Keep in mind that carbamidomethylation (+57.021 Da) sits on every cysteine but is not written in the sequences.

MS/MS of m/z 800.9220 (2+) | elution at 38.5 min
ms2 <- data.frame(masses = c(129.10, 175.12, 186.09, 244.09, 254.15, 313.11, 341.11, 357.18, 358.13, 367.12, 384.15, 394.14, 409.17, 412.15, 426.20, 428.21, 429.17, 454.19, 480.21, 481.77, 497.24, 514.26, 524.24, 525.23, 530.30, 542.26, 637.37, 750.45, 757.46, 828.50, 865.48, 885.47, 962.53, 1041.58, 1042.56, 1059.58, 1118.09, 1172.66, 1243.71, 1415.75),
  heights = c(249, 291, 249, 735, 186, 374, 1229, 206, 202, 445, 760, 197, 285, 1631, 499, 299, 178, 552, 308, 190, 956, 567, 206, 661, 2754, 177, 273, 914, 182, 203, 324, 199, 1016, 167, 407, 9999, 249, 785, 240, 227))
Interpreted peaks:
175.12  y1
637.37  y5
750.45  y6
865.48  y7
962.53  y8
481.77  y8²⁺
1059.58  y9
530.30  y9²⁺
1172.66  y10
1243.71  y11
1415.75  y13
186.09  b2
358.13  b4
429.17  b5
542.26  b6
1041.58  y9-H2O
1042.56  y9-NH3
341.11  b4-NH3
412.15  b5-NH3
524.24  b6-H2O
525.23  b6-NH3
514.26  a6
244.09  internal-N[+0.9840]GA
357.18  internal-N[+0.9840]GAL
Ranking: {"ANN[+0.9840]GALPPDLSYIVR": "98%"}
Formula: C71H113N19O23
Theoretical neutral mass: 1599.8257 Da
Mass error: +2.4 ppm
Source protein: Cytochrome c1, heme protein, mitochondrial (CYC1, P08574)
Order not fixed by the main ion series: A1-N2, N3-G4, S11-V14

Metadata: organism=Homo sapiens. Sample details: run type: fraction series; strain: Hep3B; material: cells; health: hepatocellular carcinoma; method: Q Exactive, data-dependent LC-MS/MS; fraction: fraction 6. Fragmentation mode: HCD.